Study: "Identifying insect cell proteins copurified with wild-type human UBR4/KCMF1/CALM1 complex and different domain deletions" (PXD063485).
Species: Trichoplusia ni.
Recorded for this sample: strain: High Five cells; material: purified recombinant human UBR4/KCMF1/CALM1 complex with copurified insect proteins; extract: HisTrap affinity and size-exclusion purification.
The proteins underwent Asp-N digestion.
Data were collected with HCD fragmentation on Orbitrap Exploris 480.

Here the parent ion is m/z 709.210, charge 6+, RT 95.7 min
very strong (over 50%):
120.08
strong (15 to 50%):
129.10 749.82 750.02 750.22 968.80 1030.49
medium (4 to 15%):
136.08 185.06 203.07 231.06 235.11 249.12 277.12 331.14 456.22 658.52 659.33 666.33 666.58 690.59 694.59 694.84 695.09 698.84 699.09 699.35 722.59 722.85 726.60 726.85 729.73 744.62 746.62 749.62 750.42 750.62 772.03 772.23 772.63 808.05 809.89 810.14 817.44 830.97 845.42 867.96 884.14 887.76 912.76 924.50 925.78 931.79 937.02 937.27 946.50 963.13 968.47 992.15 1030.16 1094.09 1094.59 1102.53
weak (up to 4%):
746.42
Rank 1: DDFEPNTIKKLLGESFTKPEIITSAYKARMNKKHNSV (60%)
Fragment matches: 456.22 [y4], 817.44 [y14 2+], 867.96 [y15 2+], 924.50 [y16 2+], 1094.09 [y19 2+], 729.73 [y19 3+], 884.14 [y23 3+], 231.06 [b2], 203.07 [a2], 120.08 [imm(F)], 136.08 [imm(Y)], 1094.59 [y19 2+ iso1]